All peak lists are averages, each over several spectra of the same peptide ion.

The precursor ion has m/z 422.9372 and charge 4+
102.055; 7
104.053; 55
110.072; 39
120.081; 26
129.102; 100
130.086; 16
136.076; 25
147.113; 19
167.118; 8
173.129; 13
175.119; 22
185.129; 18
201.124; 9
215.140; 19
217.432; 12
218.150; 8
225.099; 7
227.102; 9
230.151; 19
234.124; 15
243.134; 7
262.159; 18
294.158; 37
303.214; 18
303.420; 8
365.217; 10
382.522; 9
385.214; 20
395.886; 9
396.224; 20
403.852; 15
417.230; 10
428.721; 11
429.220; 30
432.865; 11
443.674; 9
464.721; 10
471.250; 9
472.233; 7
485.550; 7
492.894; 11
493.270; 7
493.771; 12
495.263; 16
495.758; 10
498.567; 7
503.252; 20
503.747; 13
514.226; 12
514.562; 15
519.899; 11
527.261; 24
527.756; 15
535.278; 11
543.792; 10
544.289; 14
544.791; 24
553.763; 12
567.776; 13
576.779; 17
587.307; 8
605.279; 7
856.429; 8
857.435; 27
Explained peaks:
y1 +R: 175.119
y4 +HKM[Oxidation]: 587.307
y4²⁺: 294.158
y7²⁺ +PED: 464.721
y10²⁺ +HGS: 605.279
y10³⁺: 403.852
y11³⁺ +S: 432.865
y13³⁺ +NF: 519.899
y4-CH4SO²⁺: 262.159
immonium E: 102.055
immonium M: 104.053
immonium H: 110.072
immonium F: 120.081
Proposed peptides:
1. MNFSHGSPEDHKM[Oxidation]R | good, 90%
PTMs: oxidation on M13; Elemental formula: C69H105N23O23S2; Monoisotopic mass: 1687.7195 Da; Cleavages seen: 6 of 13; Protein: Pyruvate kinase II (pykA, P21599); Organism: Escherichia coli; Residues the ladder does not order: N2-F3, H5-S7, P8-D10, H11-M13

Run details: The analysed material came from Escherichia coli. These are HCD spectra.